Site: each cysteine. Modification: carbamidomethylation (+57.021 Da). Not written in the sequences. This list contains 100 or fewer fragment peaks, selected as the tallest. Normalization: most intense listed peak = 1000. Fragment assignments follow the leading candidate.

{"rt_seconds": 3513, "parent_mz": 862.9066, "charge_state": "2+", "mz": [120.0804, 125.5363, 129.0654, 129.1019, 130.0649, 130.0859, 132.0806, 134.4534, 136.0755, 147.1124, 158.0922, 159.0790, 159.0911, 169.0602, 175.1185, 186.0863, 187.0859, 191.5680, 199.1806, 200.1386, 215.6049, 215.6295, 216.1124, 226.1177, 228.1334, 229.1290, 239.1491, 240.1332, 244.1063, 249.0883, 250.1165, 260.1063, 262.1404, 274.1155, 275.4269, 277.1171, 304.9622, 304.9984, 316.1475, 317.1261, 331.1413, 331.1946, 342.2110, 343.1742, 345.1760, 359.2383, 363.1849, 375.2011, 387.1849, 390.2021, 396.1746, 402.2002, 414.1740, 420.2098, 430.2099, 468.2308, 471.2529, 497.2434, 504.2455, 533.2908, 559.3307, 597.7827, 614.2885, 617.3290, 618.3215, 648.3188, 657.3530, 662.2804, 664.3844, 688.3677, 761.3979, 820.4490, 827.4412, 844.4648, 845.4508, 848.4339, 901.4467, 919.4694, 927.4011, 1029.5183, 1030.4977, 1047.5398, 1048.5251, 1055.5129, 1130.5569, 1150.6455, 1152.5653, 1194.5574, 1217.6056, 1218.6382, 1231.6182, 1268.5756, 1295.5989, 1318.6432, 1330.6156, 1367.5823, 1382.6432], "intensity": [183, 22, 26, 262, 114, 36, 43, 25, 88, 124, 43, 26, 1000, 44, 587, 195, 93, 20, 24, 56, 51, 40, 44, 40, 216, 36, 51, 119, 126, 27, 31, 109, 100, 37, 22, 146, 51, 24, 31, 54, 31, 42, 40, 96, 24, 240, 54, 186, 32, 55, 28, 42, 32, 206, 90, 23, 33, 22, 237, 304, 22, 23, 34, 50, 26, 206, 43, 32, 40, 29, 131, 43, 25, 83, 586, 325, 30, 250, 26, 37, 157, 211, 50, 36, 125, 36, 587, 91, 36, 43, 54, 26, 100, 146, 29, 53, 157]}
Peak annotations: a2 = 129.1019 | y1-NH3 = 130.0859 | y1 = 147.1124 | imm. W = 159.0911 | y2 = 262.1404 | internal SLD = 316.1475 | internal GWS = 331.1413 | b3 = 343.1742 | y3-H2O = 345.1760 | y3 = 363.1849 | internal ASLD = 387.1849 | y4-H2O = 402.2002 | y4 = 420.2098 | b4 = 430.2099 | y5 = 533.2908 | y11²⁺ = 597.7827 | b6-CH4SO = 614.2885 | y6 = 648.3188 | y7 = 761.3979 | y8 = 848.4339 | y9-H2O = 901.4467 | y9 = 919.4694 | y10-H2O = 1029.5183 | y10-NH3 = 1030.4977 | y10 = 1047.5398 | y11 = 1194.5574 | y12-CH4SO = 1231.6182 | y12 = 1295.5989 | y13-CH4SO = 1318.6432 | y13 = 1382.6432
Best match: VGWSTM[Oxidation]QASLDLGTDK (99%)
Formula: C73H117N19O27S
Calculated mass: 1723.8087 Da
Mass error: -5.8 ppm
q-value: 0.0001
From protein: ATP-dependent RNA helicase DDX1 (Ddx1, Q91VR5)
Location: 147-162
Protein's organism: Mus musculus
Stretches of unproven order: V1-W3
Probably co-isolated: GQMQKPFEDASFALR [z=2] - y1 = 175.1185 | b2 = 186.0863 | b3 = 317.1261 | y3 = 359.2383 | y9 = 1055.5129 | y10 = 1152.5653

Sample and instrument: The origin of the sample is Mus musculus. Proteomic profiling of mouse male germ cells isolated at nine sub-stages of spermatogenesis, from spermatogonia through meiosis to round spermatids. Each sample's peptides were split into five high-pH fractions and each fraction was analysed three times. Sample conditions: material: male germ cells; fraction: fraction 3. Proteolytic enzyme: trypsin. How were the spectra acquired? On Q Exactive HF, using HCD.